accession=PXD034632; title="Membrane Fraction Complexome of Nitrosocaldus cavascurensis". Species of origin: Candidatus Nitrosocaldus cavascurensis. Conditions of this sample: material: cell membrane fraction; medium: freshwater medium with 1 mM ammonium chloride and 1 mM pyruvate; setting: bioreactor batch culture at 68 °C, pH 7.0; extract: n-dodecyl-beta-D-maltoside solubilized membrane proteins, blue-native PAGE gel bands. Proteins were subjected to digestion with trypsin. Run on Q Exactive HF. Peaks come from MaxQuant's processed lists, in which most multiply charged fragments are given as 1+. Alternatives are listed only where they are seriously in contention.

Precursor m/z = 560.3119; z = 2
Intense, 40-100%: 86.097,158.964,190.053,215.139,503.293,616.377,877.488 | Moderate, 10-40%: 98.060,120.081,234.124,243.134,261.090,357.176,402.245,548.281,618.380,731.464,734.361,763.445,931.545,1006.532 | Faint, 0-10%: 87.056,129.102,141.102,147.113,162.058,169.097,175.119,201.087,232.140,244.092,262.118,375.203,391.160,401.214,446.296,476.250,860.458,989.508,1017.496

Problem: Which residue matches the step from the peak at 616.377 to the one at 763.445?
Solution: Gap 147.068: phenylalanine (F), residue mass 147.068.

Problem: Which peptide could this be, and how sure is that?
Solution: IENFLTGLGR
Chance of being right: 99%

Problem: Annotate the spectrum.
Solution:
86.097  imm(L/I)
877.488  y8
503.293  y5
616.377  y6
215.139  a2
243.134  b2
763.445  y7
1006.532  y9
402.245  y4
357.176  b3
234.124  internal NF-CO
120.081  imm(F)
989.508  y9-NH3
175.119  y1
262.118  internal NF
232.140  y2
476.250  internal NFLT
375.203  internal NFL
244.092  internal EN
860.458  y8-NH3
87.056  imm(N)
391.160  internal ENF